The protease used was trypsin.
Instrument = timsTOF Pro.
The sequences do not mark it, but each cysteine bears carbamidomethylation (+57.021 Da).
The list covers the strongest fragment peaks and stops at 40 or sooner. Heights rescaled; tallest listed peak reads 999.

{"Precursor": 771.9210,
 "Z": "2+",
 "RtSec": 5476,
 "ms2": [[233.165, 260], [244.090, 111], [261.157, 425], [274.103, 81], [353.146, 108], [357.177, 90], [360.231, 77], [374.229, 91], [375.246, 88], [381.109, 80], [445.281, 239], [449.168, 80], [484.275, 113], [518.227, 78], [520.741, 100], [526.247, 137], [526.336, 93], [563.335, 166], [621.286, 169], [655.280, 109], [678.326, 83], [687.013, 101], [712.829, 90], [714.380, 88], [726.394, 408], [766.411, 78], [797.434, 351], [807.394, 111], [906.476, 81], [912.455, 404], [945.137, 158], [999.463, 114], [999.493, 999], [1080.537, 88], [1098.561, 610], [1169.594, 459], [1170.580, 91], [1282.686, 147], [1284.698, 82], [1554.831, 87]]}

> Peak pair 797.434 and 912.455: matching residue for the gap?
Between the peaks lies a gap of 115.021, matching aspartate (D), for which the residue mass is 115.027.

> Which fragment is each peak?
563.335 [y5], 726.394 [y6], 797.434 [y7], 912.455 [y8], 999.493 [y9], 1098.561 [y10], 1169.594 [y11], 1282.686 [y12], 261.157 [b2], 445.281 [b4], 1080.537 [y10-18], 526.336 [b5-18], 233.165 [a2], 274.103 [internal SDA]

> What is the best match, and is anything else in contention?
{"FLIAVSDAYAIFGR": "99%"}

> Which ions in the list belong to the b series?
b2 and b4.